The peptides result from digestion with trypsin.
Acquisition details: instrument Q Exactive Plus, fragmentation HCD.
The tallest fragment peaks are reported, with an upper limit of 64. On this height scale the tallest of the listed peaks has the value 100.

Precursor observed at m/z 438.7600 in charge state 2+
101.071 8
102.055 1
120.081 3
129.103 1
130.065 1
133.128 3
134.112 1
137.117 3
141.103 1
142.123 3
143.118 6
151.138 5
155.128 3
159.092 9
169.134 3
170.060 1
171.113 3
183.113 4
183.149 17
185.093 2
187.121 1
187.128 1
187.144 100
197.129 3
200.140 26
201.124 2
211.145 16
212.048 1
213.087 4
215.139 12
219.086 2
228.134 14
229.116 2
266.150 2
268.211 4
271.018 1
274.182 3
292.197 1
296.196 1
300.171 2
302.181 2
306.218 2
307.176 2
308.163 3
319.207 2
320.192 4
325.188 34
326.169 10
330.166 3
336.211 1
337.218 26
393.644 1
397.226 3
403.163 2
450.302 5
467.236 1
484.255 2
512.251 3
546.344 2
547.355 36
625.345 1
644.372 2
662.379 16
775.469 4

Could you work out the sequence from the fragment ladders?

The precursor is at m/z 438.7600, its charge is 2+, and its neutral mass is 875.505 Da.

y ladder from the C-terminus, baseline water + proton = 19.018:
y1 151.138: +132.120 = K(+4.03)
y2 337.218: +186.080 = W
y3 450.302: +113.084 = L/I
y4 547.355: +97.053 = P
y5 662.379: +115.024 = D
y6 775.469: +113.090 = L/I
Gap between the last y ion and the whole peptide (MH+): 101.04 = T

b ladder, starting at 1.007 for a proton, read from the N-terminus:
b2 215.139: +214.132 = tentatively L/I + T, order unknown
b3 330.166: +115.027 = D

Matched to TLDPLWK[+4.0251], 875.505 Da calc. The ladders do not distinguish L from I.

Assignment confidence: 0.99
Fragment matches: y1 +K[+4.0251] (151.138); y2 +W (337.218); y3 +L (450.302); y4 +P (547.355); y4++ (274.182); y5 +D (662.379); y6 +L (775.469); b2 +TL (215.139); b3 +D (330.166); y1-H2O (133.128); y1-NH3 (134.112); y2-H2O (319.207); y2-NH3 (320.192); y5-H2O (644.372); b2-H2O (197.129); a2 (187.144); int(PL-CO) (183.149); int(DP-CO) (185.093); int(LD-CO) (201.124); int(PL) (211.145); int(DP) (213.087); int(LD) (229.116); int(LW) (300.171); int(LDP) (326.169); int(PLW) (397.226); int(DPLW) (512.251); imm. W (159.092)